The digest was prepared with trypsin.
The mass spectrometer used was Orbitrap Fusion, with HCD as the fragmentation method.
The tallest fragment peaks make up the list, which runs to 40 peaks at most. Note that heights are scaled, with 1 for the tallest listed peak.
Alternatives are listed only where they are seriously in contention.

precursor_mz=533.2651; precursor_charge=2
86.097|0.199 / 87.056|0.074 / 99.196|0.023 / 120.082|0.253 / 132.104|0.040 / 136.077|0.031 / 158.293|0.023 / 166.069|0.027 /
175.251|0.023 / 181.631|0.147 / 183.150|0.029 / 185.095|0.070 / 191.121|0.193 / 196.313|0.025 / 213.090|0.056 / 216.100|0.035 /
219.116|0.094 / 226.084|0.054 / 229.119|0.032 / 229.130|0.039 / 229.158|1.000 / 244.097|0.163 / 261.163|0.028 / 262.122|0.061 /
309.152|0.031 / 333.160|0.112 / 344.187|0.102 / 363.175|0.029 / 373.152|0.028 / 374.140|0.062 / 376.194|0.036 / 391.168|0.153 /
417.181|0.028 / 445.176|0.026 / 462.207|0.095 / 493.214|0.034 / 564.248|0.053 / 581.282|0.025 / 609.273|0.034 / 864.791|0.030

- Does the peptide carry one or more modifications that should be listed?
  Modifications to report: none.

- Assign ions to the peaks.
  86.097 is imm L/I | 87.056 is imm N | 120.082 is imm F | 132.104 is y1 | 185.095 is DP-CO internal | 191.121 is a2 | 213.090 is DP internal | 216.100 is NE-CO internal | 219.116 is b2 | 226.084 is NE-H2O internal | 229.158 is y2 | 244.097 is NE internal | 261.163 is FL internal | 262.122 is FN internal | 333.160 is b3 | 344.187 is y3 | 376.194 is FLD internal | 391.168 is FNE internal | 445.176 is b4-NH3 | 462.207 is b4 | 581.282 is a5 | 609.273 is b5

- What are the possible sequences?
  AFNEFLDPL - firm

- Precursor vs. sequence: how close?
  A theoretical m/z of 533.2662 puts the error at -2.1 ppm.

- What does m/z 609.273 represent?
  m/z: 609.273 | Ion: b5 | Description: the first 5 residues (AFNEF), charge 1+